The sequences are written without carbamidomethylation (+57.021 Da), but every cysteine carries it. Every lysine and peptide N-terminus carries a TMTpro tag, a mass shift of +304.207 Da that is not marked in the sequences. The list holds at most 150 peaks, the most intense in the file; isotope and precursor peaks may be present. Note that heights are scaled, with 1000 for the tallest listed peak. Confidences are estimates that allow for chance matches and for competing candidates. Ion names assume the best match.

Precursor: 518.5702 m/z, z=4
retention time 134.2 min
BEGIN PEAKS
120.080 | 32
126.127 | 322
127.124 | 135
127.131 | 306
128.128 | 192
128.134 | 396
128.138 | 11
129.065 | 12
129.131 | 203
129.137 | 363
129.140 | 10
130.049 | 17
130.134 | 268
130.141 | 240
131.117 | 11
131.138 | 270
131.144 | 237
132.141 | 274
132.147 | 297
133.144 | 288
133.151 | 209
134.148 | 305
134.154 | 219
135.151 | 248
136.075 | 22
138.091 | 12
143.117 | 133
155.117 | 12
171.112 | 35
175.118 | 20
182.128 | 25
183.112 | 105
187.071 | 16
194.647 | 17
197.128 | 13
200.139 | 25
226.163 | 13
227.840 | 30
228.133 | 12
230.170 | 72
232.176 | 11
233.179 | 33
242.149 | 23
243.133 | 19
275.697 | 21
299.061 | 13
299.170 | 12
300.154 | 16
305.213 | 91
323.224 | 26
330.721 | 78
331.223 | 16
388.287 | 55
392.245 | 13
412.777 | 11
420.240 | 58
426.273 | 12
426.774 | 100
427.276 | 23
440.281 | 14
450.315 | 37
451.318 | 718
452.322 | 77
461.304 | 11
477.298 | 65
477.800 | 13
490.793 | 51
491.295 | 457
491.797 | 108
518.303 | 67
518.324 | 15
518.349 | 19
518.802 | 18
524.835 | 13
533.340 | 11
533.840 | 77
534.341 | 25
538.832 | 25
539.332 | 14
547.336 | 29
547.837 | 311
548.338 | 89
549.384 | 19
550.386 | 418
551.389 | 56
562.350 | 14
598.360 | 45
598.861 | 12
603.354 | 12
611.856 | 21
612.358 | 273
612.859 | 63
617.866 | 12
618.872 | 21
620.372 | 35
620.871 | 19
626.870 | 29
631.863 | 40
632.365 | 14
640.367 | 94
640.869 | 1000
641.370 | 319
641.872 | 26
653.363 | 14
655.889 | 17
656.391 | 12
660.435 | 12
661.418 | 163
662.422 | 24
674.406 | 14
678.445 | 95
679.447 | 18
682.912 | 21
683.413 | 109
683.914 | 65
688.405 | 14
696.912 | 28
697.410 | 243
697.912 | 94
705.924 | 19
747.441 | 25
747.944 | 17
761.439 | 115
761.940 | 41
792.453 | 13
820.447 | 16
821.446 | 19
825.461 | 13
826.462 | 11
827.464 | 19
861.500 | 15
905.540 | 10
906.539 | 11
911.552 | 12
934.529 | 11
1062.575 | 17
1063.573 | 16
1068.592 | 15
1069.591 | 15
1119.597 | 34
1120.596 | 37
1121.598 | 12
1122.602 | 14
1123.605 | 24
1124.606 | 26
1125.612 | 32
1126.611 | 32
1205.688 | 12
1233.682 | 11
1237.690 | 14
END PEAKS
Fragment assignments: 451.318: y1 +K | 226.163: y1++ | 550.386: y2 +V | 275.697: y2++ | 678.445: y3 +Q | 420.240: b1 +D | 426.774: b2++ +K | 491.295: b3++ +E | 547.837: b4++ +L | 612.358: b5++ +E | 640.869: b6++ +G | 697.410: b7++ +L | 761.439: b8++ +Q | 660.435: y3-H2O | 661.418: y3-NH3 | 538.832: b4-H2O++ | 1205.688: b5-H2O | 603.354: b5-H2O++ | 631.863: b6-H2O++ | 688.405: b7-H2O++ | 392.245: a1 | 143.117: internal GL-CO | 171.112: internal GL | 187.071: internal EG | 200.139: internal QV-CO | 228.133: internal QV | 242.149: internal LQ | 243.133: internal EL | 299.170: internal GLQ | 300.154: internal LEG | 562.350: internal KE | 305.213: tag ion | 126.127: reporter ion | 127.124: reporter ion | 127.131: reporter ion | 128.128: reporter ion | 128.134: reporter ion | 128.138: reporter ion | 129.131: reporter ion | 129.137: reporter ion | 129.140: reporter ion | 130.134: reporter ion | 130.141: reporter ion | 131.138: reporter ion | 131.144: reporter ion | 132.141: reporter ion | 132.147: reporter ion | 133.144: reporter ion | 133.151: reporter ion | 134.148: reporter ion | 134.154: reporter ion | 135.151: reporter ion | 427.276: b2++ isotope | 452.322: y1 isotope | 491.797: b3++ isotope | 539.332: b4-H2O++ isotope | 548.338: b4++ isotope | 551.389: y2 isotope | 612.859: b5++ isotope | 632.365: b6-H2O++ isotope | 641.370: b6++ isotope | 641.872: b6++ 2nd isotope | 662.422: y3-NH3 isotope | 679.447: y3 isotope | 697.912: b7++ isotope | 761.940: b8++ isotope
Hits:
#1 DKELEGLQVK | 0.99
Mods: only the fixed ones
Molecular formula: C74[13C]21H162N16[15N]6O27
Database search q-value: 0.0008
From protein: Alpha-taxilin (TXLNA, P40222)
Location: 454-463
Taxon: Homo sapiens
Order not fixed by the main ion series: none

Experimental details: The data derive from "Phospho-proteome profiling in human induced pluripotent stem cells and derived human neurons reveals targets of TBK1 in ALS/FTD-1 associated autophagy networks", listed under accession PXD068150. The sample under study is from Homo sapiens. Experimental condition: method: TMTpro 18-plex, Orbitrap HCD MS2. Protease for the digest: trypsin. Precursors were fragmented using HCD.